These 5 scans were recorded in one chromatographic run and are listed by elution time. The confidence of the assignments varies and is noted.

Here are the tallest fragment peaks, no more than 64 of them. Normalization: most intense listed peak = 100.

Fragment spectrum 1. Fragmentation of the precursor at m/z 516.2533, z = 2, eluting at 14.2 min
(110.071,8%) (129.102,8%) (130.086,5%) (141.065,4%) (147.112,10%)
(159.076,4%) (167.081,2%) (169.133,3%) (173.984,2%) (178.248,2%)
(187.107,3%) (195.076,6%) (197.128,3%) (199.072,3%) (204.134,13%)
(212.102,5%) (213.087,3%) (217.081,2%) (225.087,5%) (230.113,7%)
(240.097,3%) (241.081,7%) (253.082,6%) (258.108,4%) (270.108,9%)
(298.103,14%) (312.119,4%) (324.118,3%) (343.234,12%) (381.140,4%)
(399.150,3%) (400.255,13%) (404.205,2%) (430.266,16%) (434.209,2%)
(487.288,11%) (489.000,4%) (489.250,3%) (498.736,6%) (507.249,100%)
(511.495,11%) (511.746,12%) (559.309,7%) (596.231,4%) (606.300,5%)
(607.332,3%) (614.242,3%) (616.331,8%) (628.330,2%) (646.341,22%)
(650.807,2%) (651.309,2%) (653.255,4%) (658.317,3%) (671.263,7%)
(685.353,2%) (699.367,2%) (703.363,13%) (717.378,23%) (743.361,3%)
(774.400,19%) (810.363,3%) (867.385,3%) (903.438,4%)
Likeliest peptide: QEASE[Carbamidomethyl]SPVK
Posterior probability: 70%
Alternative assignments: another sequence or form (confidence 30%)
Measured neutral mass: 1030.492 Da
Peak annotations:
(110.071,8%) [none] (129.102,8%) [y1-H2O+] (130.086,5%) [y1-NH3+] (141.065,4%) [internal AS-H2O] (147.112,10%) [y1+]
(159.076,4%) [internal AS] (167.081,2%) [none] (169.133,3%) [internal PV-CO] (173.984,2%) [none] (178.248,2%) [none]
(187.107,3%) [none] (195.076,6%) [none] (197.128,3%) [internal PV] (199.072,3%) [none] (204.134,13%) [none]
(212.102,5%) [none] (213.087,3%) [none] (217.081,2%) [none] (225.087,5%) [none] (230.113,7%) [a2+]
(240.097,3%) [b2-H2O+] (241.081,7%) [b2-NH3+] (253.082,6%) [none] (258.108,4%) [b2+] (270.108,9%) [none]
(298.103,14%) [none] (312.119,4%) [b3-NH3+] (324.118,3%) [none] (343.234,12%) [y3+] (381.140,4%) [none]
(399.150,3%) [b4-NH3+] (400.255,13%) [none] (404.205,2%) [none] (430.266,16%) [y4+] (434.209,2%) [none]
(487.288,11%) [none] (489.000,4%) [none] (489.250,3%) [none] (498.736,6%) [none] (507.249,100%) [prec-H2O++]
(511.495,11%) [none] (511.746,12%) [none] (559.309,7%) [none] (596.231,4%) [none] (606.300,5%) [none]
(607.332,3%) [none] (614.242,3%) [none] (616.331,8%) [y5+] (628.330,2%) [none] (646.341,22%) [none]
(650.807,2%) [none] (651.309,2%) [none] (653.255,4%) [none] (658.317,3%) [none] (671.263,7%) [b6-H2O+]
(685.353,2%) [y6-H2O+] (699.367,2%) [none] (703.363,13%) [y6+] (717.378,23%) [none] (743.361,3%) [none]
(774.400,19%) [y7+] (810.363,3%) [none] (867.385,3%) [b8-H2O+] (903.438,4%) [y8+]

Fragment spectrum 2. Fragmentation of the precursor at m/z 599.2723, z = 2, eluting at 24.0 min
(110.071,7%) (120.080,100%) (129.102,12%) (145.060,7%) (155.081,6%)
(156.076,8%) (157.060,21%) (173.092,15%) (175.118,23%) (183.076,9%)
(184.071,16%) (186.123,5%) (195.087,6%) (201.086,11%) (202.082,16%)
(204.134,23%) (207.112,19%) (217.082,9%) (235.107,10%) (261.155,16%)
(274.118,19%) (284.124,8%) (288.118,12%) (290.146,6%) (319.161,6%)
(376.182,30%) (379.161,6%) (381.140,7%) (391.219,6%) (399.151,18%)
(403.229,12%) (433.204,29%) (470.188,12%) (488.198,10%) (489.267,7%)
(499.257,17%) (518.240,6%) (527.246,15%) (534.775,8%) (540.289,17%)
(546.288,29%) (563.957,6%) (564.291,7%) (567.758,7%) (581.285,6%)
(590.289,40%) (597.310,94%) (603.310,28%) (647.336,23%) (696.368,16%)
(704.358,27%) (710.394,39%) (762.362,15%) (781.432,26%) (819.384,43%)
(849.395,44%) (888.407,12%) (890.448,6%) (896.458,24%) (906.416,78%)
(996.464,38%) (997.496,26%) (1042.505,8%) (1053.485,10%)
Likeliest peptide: GSFSD[Carbamidomethyl]TGLGDGK
Posterior probability: 40%
Alternative assignments: GSFSDTGLGD[Carbamidomethyl]GK (confidence 30%); another sequence or form (confidence 30%)
The fragments leave the site open.
Measured neutral mass: 1196.530 Da
Peak annotations (first sequence):
(110.071,7%) [none] (120.080,100%) [imm F] (129.102,12%) [y1-H2O+] (145.060,7%) [b2+] (155.081,6%) [none]
(156.076,8%) [none] (157.060,21%) [none] (173.092,15%) [none] (175.118,23%) [none] (183.076,9%) [none]
(184.071,16%) [none] (186.123,5%) [y2-H2O+] (195.087,6%) [none] (201.086,11%) [none] (202.082,16%) [none]
(204.134,23%) [y2+] (207.112,19%) [none] (217.082,9%) [none] (235.107,10%) [none] (261.155,16%) [none]
(274.118,19%) [b3-H2O+] (284.124,8%) [none] (288.118,12%) [none] (290.146,6%) [none] (319.161,6%) [y3+]
(376.182,30%) [y4+] (379.161,6%) [b4+] (381.140,7%) [none] (391.219,6%) [none] (399.151,18%) [none]
(403.229,12%) [none] (433.204,29%) [none] (470.188,12%) [none] (488.198,10%) [none] (489.267,7%) [y5+]
(499.257,17%) [none] (518.240,6%) [y10-H2O++] (527.246,15%) [y10++] (534.775,8%) [none] (540.289,17%) [none]
(546.288,29%) [y6+] (563.957,6%) [none] (564.291,7%) [none] (567.758,7%) [none] (581.285,6%) [none]
(590.289,40%) [none] (597.310,94%) [none] (603.310,28%) [none] (647.336,23%) [y7+] (696.368,16%) [none]
(704.358,27%) [none] (710.394,39%) [none] (762.362,15%) [none] (781.432,26%) [none] (819.384,43%) [y8+]
(849.395,44%) [none] (888.407,12%) [y9-H2O+] (890.448,6%) [none] (896.458,24%) [none] (906.416,78%) [y9+]
(996.464,38%) [none] (997.496,26%) [none] (1042.505,8%) [none] (1053.485,10%) [y10+]

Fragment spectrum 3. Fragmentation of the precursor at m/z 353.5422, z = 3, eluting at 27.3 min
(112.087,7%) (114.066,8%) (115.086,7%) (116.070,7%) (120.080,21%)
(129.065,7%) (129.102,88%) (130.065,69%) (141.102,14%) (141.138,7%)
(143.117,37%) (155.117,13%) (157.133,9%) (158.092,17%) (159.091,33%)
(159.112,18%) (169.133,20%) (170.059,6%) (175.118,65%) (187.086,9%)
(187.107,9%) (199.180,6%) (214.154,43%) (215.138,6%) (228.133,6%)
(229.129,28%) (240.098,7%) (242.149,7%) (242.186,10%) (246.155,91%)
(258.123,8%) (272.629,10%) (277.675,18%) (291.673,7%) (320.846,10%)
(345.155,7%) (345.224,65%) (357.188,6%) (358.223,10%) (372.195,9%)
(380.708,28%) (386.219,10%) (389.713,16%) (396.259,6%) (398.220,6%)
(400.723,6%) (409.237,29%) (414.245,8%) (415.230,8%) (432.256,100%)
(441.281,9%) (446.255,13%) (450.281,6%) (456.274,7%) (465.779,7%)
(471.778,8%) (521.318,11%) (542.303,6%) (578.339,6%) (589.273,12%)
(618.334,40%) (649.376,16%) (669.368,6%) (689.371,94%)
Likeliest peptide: [Carbamidomethyl]-ALKAWSVAR
Posterior probability: 90%
Measured neutral mass: 1057.605 Da; Order taken from the database: none
Peak annotations:
(112.087,7%) [imm R-NH3] (114.066,8%) [none] (115.086,7%) [none] (116.070,7%) [none] (120.080,21%) [none]
(129.065,7%) [b1+] (129.102,88%) [none] (130.065,69%) [none] (141.102,14%) [none] (141.138,7%) [none]
(143.117,37%) [none] (155.117,13%) [none] (157.133,9%) [none] (158.092,17%) [y1-NH3+] (159.091,33%) [imm W]
(159.112,18%) [internal SV-CO] (169.133,20%) [none] (170.059,6%) [none] (175.118,65%) [y1+] (187.086,9%) [none]
(187.107,9%) [internal SV] (199.180,6%) [none] (214.154,43%) [a2+] (215.138,6%) [none] (228.133,6%) [none]
(229.129,28%) [y2-NH3+] (240.098,7%) [none] (242.149,7%) [b2+] (242.186,10%) [internal LK] (246.155,91%) [y2+]
(258.123,8%) [internal AW] (272.629,10%) [none] (277.675,18%) [none] (291.673,7%) [none] (320.846,10%) [none]
(345.155,7%) [internal AWS] (345.224,65%) [y3+] (357.188,6%) [none] (358.223,10%) [none] (372.195,9%) [none]
(380.708,28%) [none] (386.219,10%) [internal KAW] (389.713,16%) [none] (396.259,6%) [none] (398.220,6%) [none]
(400.723,6%) [y7-NH3++] (409.237,29%) [y7++] (414.245,8%) [y4-H2O+] (415.230,8%) [y4-NH3+] (432.256,100%) [y4+]
(441.281,9%) [b4+] (446.255,13%) [none] (450.281,6%) [none] (456.274,7%) [none] (465.779,7%) [y8++]
(471.778,8%) [none] (521.318,11%) [none] (542.303,6%) [none] (578.339,6%) [none] (589.273,12%) [none]
(618.334,40%) [y5+] (649.376,16%) [none] (669.368,6%) [none] (689.371,94%) [y6+]

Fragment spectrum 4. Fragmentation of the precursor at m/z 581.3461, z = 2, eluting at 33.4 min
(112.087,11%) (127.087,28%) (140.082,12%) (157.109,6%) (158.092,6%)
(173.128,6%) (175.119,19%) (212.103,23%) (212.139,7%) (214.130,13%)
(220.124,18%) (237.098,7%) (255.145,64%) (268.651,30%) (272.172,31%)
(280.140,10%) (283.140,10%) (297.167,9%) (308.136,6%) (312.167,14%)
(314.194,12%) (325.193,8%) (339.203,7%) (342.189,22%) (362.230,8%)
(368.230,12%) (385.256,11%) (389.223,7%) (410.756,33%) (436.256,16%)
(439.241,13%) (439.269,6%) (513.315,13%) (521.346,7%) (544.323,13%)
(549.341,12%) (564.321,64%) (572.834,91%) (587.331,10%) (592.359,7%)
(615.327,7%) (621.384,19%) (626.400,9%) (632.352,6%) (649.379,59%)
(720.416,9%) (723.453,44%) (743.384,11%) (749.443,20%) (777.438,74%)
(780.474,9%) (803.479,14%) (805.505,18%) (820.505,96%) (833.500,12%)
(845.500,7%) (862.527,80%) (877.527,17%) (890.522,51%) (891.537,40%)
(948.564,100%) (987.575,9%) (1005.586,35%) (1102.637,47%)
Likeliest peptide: [Carbamidomethyl]-RGAPPLQLPR
Posterior probability: 75%
Alternative assignments: another sequence or form (confidence 25%)
Measured neutral mass: 1160.678 Da
Peak annotations:
(112.087,11%) [imm R-NH3] (127.087,28%) [none] (140.082,12%) [none] (157.109,6%) [y1-H2O+] (158.092,6%) [y1-NH3+]
(173.128,6%) [none] (175.119,19%) [y1+] (212.103,23%) [none] (212.139,7%) [none] (214.130,13%) [b1+]
(220.124,18%) [none] (237.098,7%) [none] (255.145,64%) [y2-NH3+] (268.651,30%) [b5++] (272.172,31%) [y2+]
(280.140,10%) [none] (283.140,10%) [none] (297.167,9%) [none] (308.136,6%) [none] (312.167,14%) [none]
(314.194,12%) [a3+] (325.193,8%) [b6++] (339.203,7%) [internal PLQ] (342.189,22%) [b3+] (362.230,8%) [y6++]
(368.230,12%) [y3-NH3+] (385.256,11%) [y3+] (389.223,7%) [b7++] (410.756,33%) [y7++] (436.256,16%) [internal PPLQ]
(439.241,13%) [b4+] (439.269,6%) [none] (513.315,13%) [y4+] (521.346,7%) [none] (544.323,13%) [none]
(549.341,12%) [internal PPLQL] (564.321,64%) [none] (572.834,91%) [prec-NH3++] (587.331,10%) [none] (592.359,7%) [none]
(615.327,7%) [none] (621.384,19%) [a6+] (626.400,9%) [y5+] (632.352,6%) [b6-NH3+] (649.379,59%) [b6+]
(720.416,9%) [none] (723.453,44%) [y6+] (743.384,11%) [none] (749.443,20%) [a7+] (777.438,74%) [b7+]
(780.474,9%) [none] (803.479,14%) [y7-NH3+] (805.505,18%) [none] (820.505,96%) [y7+] (833.500,12%) [none]
(845.500,7%) [none] (862.527,80%) [a8+] (877.527,17%) [none] (890.522,51%) [b8+] (891.537,40%) [y8+]
(948.564,100%) [y9+] (987.575,9%) [b9+] (1005.586,35%) [none] (1102.637,47%) [none]

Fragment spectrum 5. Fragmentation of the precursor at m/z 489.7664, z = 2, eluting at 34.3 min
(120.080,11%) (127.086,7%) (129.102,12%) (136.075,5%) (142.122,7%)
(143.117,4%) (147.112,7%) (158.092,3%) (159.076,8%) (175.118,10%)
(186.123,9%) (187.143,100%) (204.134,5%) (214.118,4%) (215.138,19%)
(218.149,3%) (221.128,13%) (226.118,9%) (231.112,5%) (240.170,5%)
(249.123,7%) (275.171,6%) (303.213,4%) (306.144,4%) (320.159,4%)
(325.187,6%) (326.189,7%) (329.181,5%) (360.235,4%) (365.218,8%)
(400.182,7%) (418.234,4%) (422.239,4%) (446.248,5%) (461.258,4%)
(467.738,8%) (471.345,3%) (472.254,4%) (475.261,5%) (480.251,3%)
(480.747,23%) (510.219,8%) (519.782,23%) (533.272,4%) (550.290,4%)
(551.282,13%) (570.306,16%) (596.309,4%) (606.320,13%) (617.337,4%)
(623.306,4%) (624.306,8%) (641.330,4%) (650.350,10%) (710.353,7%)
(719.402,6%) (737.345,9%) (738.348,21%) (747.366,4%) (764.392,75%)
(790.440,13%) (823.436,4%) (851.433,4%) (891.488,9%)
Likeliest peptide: TINVE[Carbamidomethyl]FAK
Posterior probability: 65%
Alternative assignments: another sequence or form (confidence 35%)
Measured neutral mass: 977.518 Da
Peak annotations:
(120.080,11%) [imm F] (127.086,7%) [none] (129.102,12%) [y1-H2O+] (136.075,5%) [none] (142.122,7%) [none]
(143.117,4%) [none] (147.112,7%) [y1+] (158.092,3%) [none] (159.076,8%) [none] (175.118,10%) [none]
(186.123,9%) [internal NV-CO] (187.143,100%) [a2+] (204.134,5%) [none] (214.118,4%) [internal NV] (215.138,19%) [b2+]
(218.149,3%) [y2+] (221.128,13%) [none] (226.118,9%) [none] (231.112,5%) [none] (240.170,5%) [none]
(249.123,7%) [none] (275.171,6%) [none] (303.213,4%) [none] (306.144,4%) [none] (320.159,4%) [none]
(325.187,6%) [none] (326.189,7%) [none] (329.181,5%) [b3+] (360.235,4%) [none] (365.218,8%) [y3+]
(400.182,7%) [internal NVE[Carbamidomethyl]] (418.234,4%) [none] (422.239,4%) [none] (446.248,5%) [none] (461.258,4%) [none]
(467.738,8%) [none] (471.345,3%) [none] (472.254,4%) [none] (475.261,5%) [none] (480.251,3%) [none]
(480.747,23%) [none] (510.219,8%) [none] (519.782,23%) [none] (533.272,4%) [y4-H2O+] (550.290,4%) [none]
(551.282,13%) [y4+] (570.306,16%) [none] (596.309,4%) [b5-H2O+] (606.320,13%) [none] (617.337,4%) [none]
(623.306,4%) [none] (624.306,8%) [none] (641.330,4%) [none] (650.350,10%) [y5+] (710.353,7%) [none]
(719.402,6%) [none] (737.345,9%) [none] (738.348,21%) [none] (747.366,4%) [y6-NH3+] (764.392,75%) [y6+]
(790.440,13%) [none] (823.436,4%) [none] (851.433,4%) [none] (891.488,9%) [none]

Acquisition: This sample is of Homo sapiens origin. The sample: material: immunoprecipitated FOXK2 protein; extract: FOXK2 immunoprecipitation, S-Trap digest. Enzymatic digestion was performed using trypsin. Mass spectrometer Orbitrap Fusion Lumos, fragmentation HCD.